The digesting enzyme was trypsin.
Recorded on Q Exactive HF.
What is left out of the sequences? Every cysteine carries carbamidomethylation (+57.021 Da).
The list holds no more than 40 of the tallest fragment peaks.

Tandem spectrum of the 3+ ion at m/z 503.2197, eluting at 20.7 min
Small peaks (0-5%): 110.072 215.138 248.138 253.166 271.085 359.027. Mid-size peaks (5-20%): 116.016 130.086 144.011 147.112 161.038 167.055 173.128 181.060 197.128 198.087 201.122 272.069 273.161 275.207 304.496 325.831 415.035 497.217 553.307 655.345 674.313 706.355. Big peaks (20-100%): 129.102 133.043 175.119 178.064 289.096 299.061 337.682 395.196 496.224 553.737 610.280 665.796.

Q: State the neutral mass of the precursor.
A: 1506.637 Da, the result of (m/z minus 1.00728) times 3.

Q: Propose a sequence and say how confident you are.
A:
1) CQLDSDDEVRDR [very strong, 99%]

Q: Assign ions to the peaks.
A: 175.12 = y1, 273.16 = y4++, 337.68 = y5++, 395.20 = y6++, 496.22 = y8++, 553.74 = y9++, 610.28 = y10++, 674.31 = y11++, 289.10 = b2, 665.80 = y11-NH3++, 271.09 = b2-H2O, 272.07 = b2-NH3, 133.04 = a1, 497.22 = p-H2O+++

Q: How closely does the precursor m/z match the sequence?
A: Theoretical m/z = 503.2196, thus error = +0.3 ppm.

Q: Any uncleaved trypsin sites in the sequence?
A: 1 left uncut: after R10.

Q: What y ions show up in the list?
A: y1, y4, y5, y6, y8, y9, y10 and y11.